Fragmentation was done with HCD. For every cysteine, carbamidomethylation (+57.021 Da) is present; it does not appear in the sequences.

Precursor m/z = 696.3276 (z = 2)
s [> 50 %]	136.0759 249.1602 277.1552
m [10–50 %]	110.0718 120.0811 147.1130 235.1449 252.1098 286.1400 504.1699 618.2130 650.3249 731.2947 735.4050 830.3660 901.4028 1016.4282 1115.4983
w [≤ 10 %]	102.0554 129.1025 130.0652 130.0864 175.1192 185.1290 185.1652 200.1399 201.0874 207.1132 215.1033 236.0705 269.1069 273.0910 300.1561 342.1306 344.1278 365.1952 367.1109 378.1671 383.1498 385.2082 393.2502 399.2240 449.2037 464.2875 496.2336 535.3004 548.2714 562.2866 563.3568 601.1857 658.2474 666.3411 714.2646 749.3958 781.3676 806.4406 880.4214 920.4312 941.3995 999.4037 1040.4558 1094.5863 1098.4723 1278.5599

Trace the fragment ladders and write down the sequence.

From precursor m/z 696.3276 and charge 2+, the neutral mass comes to 1390.641 Da.

y series, read from the C-terminus, beginning at water plus a proton (19.018):
y2 236.0705: +217.0527 = a gap that could be C(+57.02) + G
y3 367.1109: +131.0404 = M
y4 504.1699: +137.0590 = H
y5 618.2130: +114.0431 = N
y6 731.2947: +113.0817 = L/I
y7 830.3660: +99.0713 = V
y8 901.4028: +71.0368 = A
y9 1016.4282: +115.0254 = D
y10 1115.4983: +99.0701 = V
y11 1278.5599: +163.0616 = Y
From the final y ion to the full peptide (MH+): 113.09 = L/I

b ions read from the N-terminal end; the starting point is a proton (1.007):
b2 277.1552: +276.1479 = a gap that could be L/I + Y
b 562.2866: +285.1314 = a gap that could be E + R, or V + W

That gives LYVDAVLNHM[217.0527]; these steps do not settle the rest. Mass does not tell L from I, so L stands for either.

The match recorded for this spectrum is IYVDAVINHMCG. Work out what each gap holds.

217.0527 = C[Carbamidomethyl]G (calculated 217.052)
The whole peptide comes to 1390.637 Da, against 1390.641 measured.

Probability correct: 0.99
Fragment assignments: 236.07 [y2], 367.11 [y3], 504.17 [y4], 618.21 [y5], 731.29 [y6], 830.37 [y7], 901.40 [y8], 1016.43 [y9], 1115.50 [y10], 1278.56 [y11], 277.16 [b2], 562.29 [b5], 601.19 [y5-NH3], 714.26 [y6-NH3], 999.40 [y9-NH3], 1098.47 [y10-NH3], 249.16 [a2], 215.10 [int VD], 252.11 [int NH], 269.11 [int HM], 286.14 [int VDA], 365.20 [int INH], 378.17 [int YVD], 383.15 [int NHM], 385.21 [int VDAV], 399.22 [int DAVI], 449.20 [int YVDA], 496.23 [int INHM], 110.07 [imm(H)], 136.08 [imm(Y)]